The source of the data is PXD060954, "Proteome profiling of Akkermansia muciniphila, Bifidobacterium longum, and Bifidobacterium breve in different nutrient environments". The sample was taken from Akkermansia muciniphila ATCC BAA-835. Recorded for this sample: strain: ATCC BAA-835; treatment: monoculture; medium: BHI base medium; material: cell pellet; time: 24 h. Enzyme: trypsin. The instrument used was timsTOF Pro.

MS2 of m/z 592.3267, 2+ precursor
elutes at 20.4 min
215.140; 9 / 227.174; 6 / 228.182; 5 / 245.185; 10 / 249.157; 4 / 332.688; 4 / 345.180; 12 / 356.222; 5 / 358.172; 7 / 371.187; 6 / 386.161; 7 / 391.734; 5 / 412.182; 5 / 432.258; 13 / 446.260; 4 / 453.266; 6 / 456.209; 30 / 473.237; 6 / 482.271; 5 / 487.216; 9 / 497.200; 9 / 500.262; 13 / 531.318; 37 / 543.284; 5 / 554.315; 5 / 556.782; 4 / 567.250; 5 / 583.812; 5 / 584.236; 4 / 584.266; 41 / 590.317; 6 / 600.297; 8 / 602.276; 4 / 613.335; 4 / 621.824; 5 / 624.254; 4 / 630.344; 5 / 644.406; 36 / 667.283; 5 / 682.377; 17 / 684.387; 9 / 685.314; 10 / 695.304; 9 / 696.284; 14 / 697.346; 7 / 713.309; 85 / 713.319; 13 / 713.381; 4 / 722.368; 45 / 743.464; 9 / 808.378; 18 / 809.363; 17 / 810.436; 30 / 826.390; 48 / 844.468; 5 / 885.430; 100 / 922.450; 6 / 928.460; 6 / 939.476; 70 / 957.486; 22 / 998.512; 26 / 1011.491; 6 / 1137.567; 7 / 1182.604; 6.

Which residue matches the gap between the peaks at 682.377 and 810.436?
That is a gap of 128.059, so it matches glutamine (Q) (residue mass 128.059).

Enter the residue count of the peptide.
The peptide has 10 residues.

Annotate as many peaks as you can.
227.17  b_2
245.19  y_2
356.22  y_3-H2O
453.27  b_4
554.32  b_5
583.81  parent-NH3^2
630.34  y_5
682.38  b_6
713.38  y_6-H2O
810.44  b_7
922.45  b_8-NH3
939.48  b_8
957.49  y_8

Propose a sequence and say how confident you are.
1. LLPETQQELL (probable)

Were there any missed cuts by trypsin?
Count: 0.

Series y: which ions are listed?
y2, y5 and y8.

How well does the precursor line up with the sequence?
Calculated m/z: 592.3321; error: -9.1 ppm.

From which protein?
Thioredoxin domain (Amuc_0147, B2ULU7), residues 248 to 257.